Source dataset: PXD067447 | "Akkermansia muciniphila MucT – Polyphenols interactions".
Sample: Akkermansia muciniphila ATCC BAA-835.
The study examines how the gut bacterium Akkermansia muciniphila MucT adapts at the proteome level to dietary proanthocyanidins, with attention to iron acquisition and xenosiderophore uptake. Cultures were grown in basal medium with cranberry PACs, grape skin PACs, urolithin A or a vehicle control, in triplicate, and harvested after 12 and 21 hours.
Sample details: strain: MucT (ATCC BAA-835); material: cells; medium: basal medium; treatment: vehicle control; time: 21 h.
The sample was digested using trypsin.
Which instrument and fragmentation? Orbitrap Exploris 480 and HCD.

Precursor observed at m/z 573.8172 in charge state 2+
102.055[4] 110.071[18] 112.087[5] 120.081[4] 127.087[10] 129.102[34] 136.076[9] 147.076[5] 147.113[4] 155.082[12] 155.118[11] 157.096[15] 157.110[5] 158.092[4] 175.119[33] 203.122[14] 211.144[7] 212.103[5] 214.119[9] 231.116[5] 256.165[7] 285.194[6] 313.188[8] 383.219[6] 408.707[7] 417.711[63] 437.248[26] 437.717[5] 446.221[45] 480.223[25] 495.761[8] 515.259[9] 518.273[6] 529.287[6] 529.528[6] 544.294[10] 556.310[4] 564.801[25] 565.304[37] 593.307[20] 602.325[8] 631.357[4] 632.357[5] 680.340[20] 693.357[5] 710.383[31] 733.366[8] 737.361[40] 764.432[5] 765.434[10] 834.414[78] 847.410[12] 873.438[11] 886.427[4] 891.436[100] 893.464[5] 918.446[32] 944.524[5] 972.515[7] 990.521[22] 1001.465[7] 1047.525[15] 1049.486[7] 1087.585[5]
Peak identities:
| m/z | ion |
|---|---|
| 102.055 | immonium E |
| 112.087 | immonium R-NH3 |
| 136.076 | immonium Y |
| 158.092 | y1-NH3 |
| 175.119 | y1 |
| 437.248 | y3 |
| 495.761 | y8²⁺ |
| 564.801 | precursor-H2O²⁺ |
| 565.304 | precursor-NH3²⁺ |
| 693.357 | b6-NH3 |
| 710.383 | b6 |
| 764.432 | y6 |
| 873.438 | b7 |
| 893.464 | y7 |
| 972.515 | b8 |
| 990.521 | y8 |
Possible identities:
#1 RPEVIDYVR - near certain
Modifications: none | Calculated mass: 1145.6193 Da | Precursor error: +0.5 ppm | Bonds covered: 6 of 8 | Protein match: DNA polymerase III subunit alpha (Amuc_0374, B2UNA1) | Species: Akkermansia muciniphila
Probably co-isolated: VGVGPGSICTTR (2+), giving b2 157.096, b3 256.165, b4 313.188, y4 480.223, y5 593.307, y6 680.340, y7 737.361, y8 834.414, y9 891.436, y11 1047.525